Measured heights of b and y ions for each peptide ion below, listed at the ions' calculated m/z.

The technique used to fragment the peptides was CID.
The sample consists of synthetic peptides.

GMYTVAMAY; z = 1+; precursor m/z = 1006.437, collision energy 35
352.13 ... 1 <b3>;
384.16 ... 2 <y3>;
453.18 ... 1 <b4>;
455.20 ... 1 <y4>;
552.25 ... 5 <b5>;
554.26 ... 4 <y5>;
623.29 ... 12 <b6>;
655.31 ... 3 <y6>;
754.33 ... 32 <b7>;
818.38 ... 2 <y7>;
825.36 ... 100 <b8>;
949.42 ... 1 <y8>

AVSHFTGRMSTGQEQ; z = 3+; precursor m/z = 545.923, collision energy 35
171.11 ... 1 <b2>;
198.11 ... 1 <b4²⁺>;
258.14 ... 7 <b3>;
276.12 ... 4 <y2>;
322.16 ... 1 <b6²⁺>;
395.20 ... 1 <b4>;
404.18 ... 1 <y3>;
428.72 ... 1 <b8²⁺>;
461.20 ... 2 <y4>;
494.25 ... 2 <b9²⁺>;
497.22 ... 9 <y9²⁺>;
537.76 ... 11 <b10²⁺>;
542.27 ... 1 <b5>;
562.25 ... 1 <y5>;
588.28 ... 4 <b11²⁺>;
616.80 ... 4 <b12²⁺>;
621.28 ... 1 <y11²⁺>;
643.32 ... 1 <b6>;
649.28 ... 1 <y6>;
680.82 ... 47 <b13²⁺>;
689.81 ... 1 <y12²⁺>;
700.34 ... 1 <b7>;
733.33 ... 2 <y13²⁺>;
745.35 ... 100 <b14²⁺>;
780.32 ... 1 <y7>;
782.86 ... 1 <y14²⁺>;
856.44 ... 1 <b8>;
987.48 ... 1 <b9>;
993.44 ... 1 <y9>;
1074.51 ... 1 <b10>;
1175.56 ... 1 <b11>;
1241.56 ... 1 <y11>

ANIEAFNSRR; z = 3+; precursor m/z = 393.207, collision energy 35
166.11 ... 1 <y2²⁺>;
175.12 ... 1 <y1>;
186.09 ... 15 <b2>;
209.63 ... 1 <y3²⁺>;
266.65 ... 1 <y4²⁺>;
299.17 ... 6 <b3>;
340.19 ... 12 <y5²⁺>;
375.70 ... 52 <y6²⁺>;
418.25 ... 1 <y3>;
428.21 ... 1 <b4>;
440.23 ... 45 <y7²⁺>;
496.77 ... 100 <y8²⁺>;
499.25 ... 1 <b5>;
502.25 ... 1 <b9²⁺>;
532.30 ... 1 <y4>;
553.79 ... 7 <y9²⁺>;
646.32 ... 1 <b6>;
760.36 ... 1 <b7>;
847.39 ... 1 <b8>

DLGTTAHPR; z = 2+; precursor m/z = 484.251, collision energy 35
175.12 ... 13 <y1>;
229.12 ... 20 <b2>;
240.64 ... 2 <y4²⁺>;
272.17 ... 63 <y2>;
286.14 ... 11 <b3>;
291.16 ... 7 <y5²⁺>;
341.69 ... 17 <y6²⁺>;
370.20 ... 100 <y7²⁺>;
387.19 ... 22 <b4>;
397.20 ... 5 <b8²⁺>;
409.23 ... 41 <y3>;
426.74 ... 77 <y8²⁺>;
480.27 ... 17 <y4>;
488.24 ... 1 <b5>;
559.27 ... 10 <b6>;
581.32 ... 64 <y5>;
682.36 ... 15 <y6>;
696.33 ... 46 <b7>;
739.38 ... 57 <y7>;
793.38 ... 6 <b8>

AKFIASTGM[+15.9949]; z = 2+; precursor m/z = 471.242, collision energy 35
166.05 ... 57 <y1>;
200.14 ... 9 <b2>;
223.07 ... 16 <y2>;
266.17 ... 1 <b5²⁺>;
324.12 ... 32 <y3>;
347.21 ... 6 <b3>;
360.21 ... 2 <b7²⁺>;
388.72 ... 7 <b8²⁺>;
411.15 ... 68 <y4>;
435.72 ... 2 <y8²⁺>;
460.29 ... 73 <b4>;
482.19 ... 60 <y5>;
531.33 ... 75 <b5>;
595.28 ... 9 <y6>;
618.36 ... 28 <b6>;
719.41 ... 10 <b7>;
742.34 ... 20 <y7>;
776.43 ... 100 <b8>;
870.44 ... 1 <y8>

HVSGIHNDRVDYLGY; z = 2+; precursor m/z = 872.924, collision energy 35
237.13 ... 1 <b2>;
324.17 ... 1 <b3>;
352.19 ... 1 <y3>;
373.19 ... 1 <b7²⁺>;
381.19 ... 1 <b4>;
430.70 ... 1 <b8²⁺>;
443.23 ... 1 <y7²⁺>;
494.27 ... 11 <b5>;
508.75 ... 1 <b9²⁺>;
515.25 ... 5 <y4>;
557.76 ... 1 <y9²⁺>;
558.29 ... 2 <b10²⁺>;
615.80 ... 17 <b11²⁺>;
626.29 ... 2 <y10²⁺>;
630.28 ... 1 <y5>;
631.33 ... 9 <b6>;
697.33 ... 22 <b12²⁺>;
711.34 ... 1 <y12²⁺>;
729.35 ... 1 <y6>;
745.37 ... 18 <b7>;
753.88 ... 49 <b13²⁺>;
754.86 ... 100 <y13²⁺>;
782.39 ... 21 <b14²⁺>;
804.39 ... 14 <y14²⁺>;
860.40 ... 6 <b8>;
885.45 ... 23 <y7>;
1000.47 ... 7 <y8>;
1016.50 ... 4 <b9>;
1114.52 ... 19 <y9>;
1115.57 ... 18 <b10>;
1230.60 ... 21 <b11>;
1251.58 ... 33 <y10>;
1364.66 ... 2 <y11>;
1393.66 ... 2 <b12>;
1421.68 ... 11 <y12>;
1506.74 ... 1 <b13>;
1508.71 ... 49 <y13>;
1563.77 ... 1 <b14>;
1607.78 ... 3 <y14>

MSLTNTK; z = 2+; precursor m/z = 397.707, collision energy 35
147.11 ... 3 <y1>;
219.08 ... 36 <b2>;
232.13 ... 1 <y4²⁺>;
248.16 ... 7 <y2>;
288.67 ... 6 <y5²⁺>;
332.16 ... 10 <b3>;
332.19 ... 10 <y6²⁺>;
362.20 ... 8 <y3>;
433.21 ... 4 <b4>;
463.25 ... 29 <y4>;
547.25 ... 1 <b5>;
576.34 ... 89 <y5>;
648.30 ... 2 <b6>;
663.37 ... 100 <y6>

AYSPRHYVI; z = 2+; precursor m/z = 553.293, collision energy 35
231.17 ... 3 <y2>;
235.11 ... 6 <b2>;
266.15 ... 1 <y4²⁺>;
322.14 ... 4 <b3>;
344.20 ... 1 <y5²⁺>;
356.68 ... 3 <b6²⁺>;
392.73 ... 4 <y6²⁺>;
394.23 ... 1 <y3>;
436.24 ... 23 <y7²⁺>;
438.21 ... 36 <b7²⁺>;
487.75 ... 100 <b8²⁺>;
517.77 ... 4 <y8²⁺>;
531.29 ... 6 <y4>;
575.29 ... 1 <b5>;
687.39 ... 1 <y5>;
712.35 ... 8 <b6>;
784.45 ... 12 <y6>;
871.48 ... 11 <y7>;
875.42 ... 9 <b7>;
974.48 ... 2 <b8>;
1034.54 ... 1 <y8>

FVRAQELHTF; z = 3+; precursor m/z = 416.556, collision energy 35
166.09 ... 6 <y1>;
202.13 ... 2 <b3²⁺>;
237.64 ... 1 <b4²⁺>;
247.14 ... 11 <b2>;
259.14 ... 1 <y4²⁺>;
267.13 ... 8 <y2>;
301.67 ... 8 <b5²⁺>;
323.66 ... 1 <y5²⁺>;
366.20 ... 5 <b6²⁺>;
387.69 ... 1 <y6²⁺>;
403.25 ... 2 <b3>;
404.19 ... 5 <y3>;
422.74 ... 1 <b7²⁺>;
423.21 ... 1 <y7²⁺>;
474.28 ... 2 <b4>;
491.27 ... 11 <b8²⁺>;
501.26 ... 100 <y8²⁺>;
517.28 ... 6 <y4>;
541.79 ... 26 <b9²⁺>;
550.80 ... 41 <y9²⁺>;
602.34 ... 3 <b5>;
646.32 ... 8 <y5>;
731.38 ... 1 <b6>;
774.38 ... 1 <y6>;
844.47 ... 2 <b7>;
845.42 ... 1 <y7>;
981.53 ... 1 <b8>

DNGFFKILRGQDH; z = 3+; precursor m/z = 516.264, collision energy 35
156.08 ... 12 <y1>;
200.08 ... 1 <y3²⁺>;
230.08 ... 9 <b2>;
271.10 ... 2 <y2>;
287.10 ... 6 <b3>;
306.65 ... 5 <y5²⁺>;
355.17 ... 2 <b6²⁺>;
363.19 ... 9 <y6²⁺>;
399.16 ... 1 <y3>;
411.71 ... 2 <b7²⁺>;
419.73 ... 31 <y7²⁺>;
434.17 ... 4 <b4>;
456.18 ... 9 <y4>;
468.25 ... 4 <b8²⁺>;
483.78 ... 19 <y8²⁺>;
546.30 ... 4 <b9²⁺>;
557.31 ... 44 <y9²⁺>;
574.81 ... 2 <b10²⁺>;
581.24 ... 4 <b5>;
612.28 ... 4 <y5>;
630.85 ... 31 <y10²⁺>;
659.36 ... 100 <y11²⁺>;
696.36 ... 32 <b12²⁺>;
709.33 ... 5 <b6>;
716.38 ... 14 <y12²⁺>;
725.37 ... 2 <y6>;
822.41 ... 1 <b7>;
838.45 ... 2 <y7>;
935.50 ... 1 <b8>;
966.55 ... 1 <y8>;
1113.62 ... 1 <y9>;
1260.68 ... 1 <y10>;
1276.68 ... 1 <b11>